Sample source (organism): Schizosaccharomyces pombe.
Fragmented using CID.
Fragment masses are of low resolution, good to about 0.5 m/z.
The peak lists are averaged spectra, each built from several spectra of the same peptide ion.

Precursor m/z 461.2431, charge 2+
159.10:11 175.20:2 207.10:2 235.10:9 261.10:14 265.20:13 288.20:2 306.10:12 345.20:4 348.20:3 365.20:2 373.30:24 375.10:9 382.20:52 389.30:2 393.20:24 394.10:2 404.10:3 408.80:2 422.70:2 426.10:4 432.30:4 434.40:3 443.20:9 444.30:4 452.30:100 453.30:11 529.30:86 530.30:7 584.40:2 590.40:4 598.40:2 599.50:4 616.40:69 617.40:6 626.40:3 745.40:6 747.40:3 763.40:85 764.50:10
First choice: SAFSPSGIR
P(correct): 0.99
Modified residues: none | Formula: C40H64N12O13 | Explained intensity: 87% | Cleavages seen: 6 of 8 | Protein: Probable serine hydroxymethyltransferase, cytosolic (SPAC24C9.12c, O13972) | Location: 379-387 | Species: Schizosaccharomyces pombe | Residues whose order the peaks leave open: S1-A2, G7-I8
Ion assignments: 452.30 -> parent-H2O(2+) | 529.30 -> y5 | 763.40 -> y7 | 616.40 -> y6 | 382.20 -> y7(2+) | 373.30 -> y7-H2O(2+) | 393.20 -> b4 | 265.20 -> y5(2+) | 306.10 -> b3 | 159.10 -> b2 | 764.50 -> y7 M+1 | 375.10 -> b4-H2O | 530.30 -> y5 M+1 | 617.40 -> y6 M+1 | 745.40 -> y7-H2O | 432.30 -> y4 | 345.20 -> y3 | 747.40 -> b8 | 175.20 -> y1 | 394.10 -> b4 M+1 | 365.20 -> a4 | 598.40 -> y6-H2O